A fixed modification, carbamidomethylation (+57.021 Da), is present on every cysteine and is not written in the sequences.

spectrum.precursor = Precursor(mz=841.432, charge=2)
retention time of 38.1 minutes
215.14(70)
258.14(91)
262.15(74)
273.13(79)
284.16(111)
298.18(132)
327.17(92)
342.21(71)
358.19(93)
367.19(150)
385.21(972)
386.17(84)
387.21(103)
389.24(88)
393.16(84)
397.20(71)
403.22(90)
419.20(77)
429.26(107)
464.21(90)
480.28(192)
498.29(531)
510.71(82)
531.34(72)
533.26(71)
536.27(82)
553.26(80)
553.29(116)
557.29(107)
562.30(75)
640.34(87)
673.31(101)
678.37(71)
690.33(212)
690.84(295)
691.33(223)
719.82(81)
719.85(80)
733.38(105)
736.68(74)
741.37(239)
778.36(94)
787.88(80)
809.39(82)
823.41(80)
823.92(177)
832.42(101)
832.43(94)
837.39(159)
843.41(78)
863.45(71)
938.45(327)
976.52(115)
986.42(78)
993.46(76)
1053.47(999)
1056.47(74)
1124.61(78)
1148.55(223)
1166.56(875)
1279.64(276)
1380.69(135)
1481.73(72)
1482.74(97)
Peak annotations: internal IT (215.14) | y2 (262.15) | b3-H2O (284.16) | b4-H2O (385.21) | b4 (403.22) | b5-H2O (498.29) | y4 (553.26) | y5-NH3 (673.31) | y5 (690.33) | y11 2+ (690.84) | y12 2+ (741.37) | p-H2O 2+ (832.43) | y6 (837.39) | y7 (938.45) | y8 (1053.47) | y9-H2O (1148.55) | y9 (1166.56) | y10 (1279.64) | y11 (1380.69) | y12 (1481.73) | y12 iso1 (1482.74)
Candidate: SITTIIDTFHQYSR, very strong
Modified residues: none; Calculated mass: 1680.8471 Da; Explained intensity: 59%; Cleavages seen: 10 of 13; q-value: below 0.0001; Protein's organism: Mus musculus; Measured neutral mass: 1680.849 Da

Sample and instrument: Sample organism: Mus musculus. Sample conditions: material: spleen macrophages; health: beta-thalassemia; genotype: Hbbth3/+ (heterozygous beta1/beta2 globin deletion). Peptides were generated by digestion with trypsin. Acquisition instrument: timsTOF Pro 2.